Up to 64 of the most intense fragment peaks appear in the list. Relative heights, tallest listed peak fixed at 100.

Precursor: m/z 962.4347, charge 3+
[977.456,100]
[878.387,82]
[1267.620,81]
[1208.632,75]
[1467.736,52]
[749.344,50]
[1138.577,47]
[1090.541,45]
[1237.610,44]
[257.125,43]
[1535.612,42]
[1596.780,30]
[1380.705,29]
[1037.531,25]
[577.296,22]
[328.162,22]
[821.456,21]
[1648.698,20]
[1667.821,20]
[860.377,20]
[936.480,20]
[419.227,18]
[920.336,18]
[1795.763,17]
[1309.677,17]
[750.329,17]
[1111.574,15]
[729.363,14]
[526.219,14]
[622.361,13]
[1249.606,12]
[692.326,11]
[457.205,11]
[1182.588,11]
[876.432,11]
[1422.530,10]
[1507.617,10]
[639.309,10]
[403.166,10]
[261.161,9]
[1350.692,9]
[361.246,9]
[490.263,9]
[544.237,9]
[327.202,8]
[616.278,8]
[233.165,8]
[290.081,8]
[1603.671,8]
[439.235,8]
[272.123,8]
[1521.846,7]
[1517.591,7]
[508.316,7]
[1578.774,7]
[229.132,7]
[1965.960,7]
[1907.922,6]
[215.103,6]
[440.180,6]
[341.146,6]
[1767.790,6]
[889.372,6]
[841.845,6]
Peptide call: LSDC(+57.02)QSNDPTKC(+57.02)EIFIVEGDSAGGSAK (prob. 0.90)
Modifications: carbamidomethylation on C4 and carbamidomethylation on C12
Monoisotopic mass: 2884.2855 Da
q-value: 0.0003
Source protein: DNA gyrase subunit B (gyrBR2, A0ABY3Z3I6)
Residues: 452-478
Neutral mass: 2884.282 Da
Peak annotations: {"977.456": "y11", "878.387": "y10", "749.344": "y9", "1090.541": "y12", "1237.610": "y13", "1535.612": "b13", "577.296": "y7", "1648.698": "b14", "860.377": "y10-H2O", "419.227": "y5", "920.336": "b8", "1795.763": "b15", "729.363": "PTKC(+57.02)EI internal", "692.326": "y8", "1507.617": "a13", "403.166": "C(+57.02)EI internal", "261.161": "IF internal", "1350.692": "y14", "490.263": "y6", "327.202": "PTK internal", "616.278": "PTKC(+57.02)E internal", "233.165": "IF-CO internal", "290.081": "C(+57.02)E internal", "1517.591": "b13-H2O", "1965.960": "y19"}

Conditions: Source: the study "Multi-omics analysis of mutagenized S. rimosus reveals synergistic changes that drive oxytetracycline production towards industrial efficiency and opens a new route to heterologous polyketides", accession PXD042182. Sample source (organism): Streptomyces rimosus subsp. rimosus. Experimental condition: material: cells. The enzyme used for digestion was trypsin. Acquisition instrument: Q Exactive HF. Where isotope peaks gave a fragment's charge, it was converted to its singly charged m/z.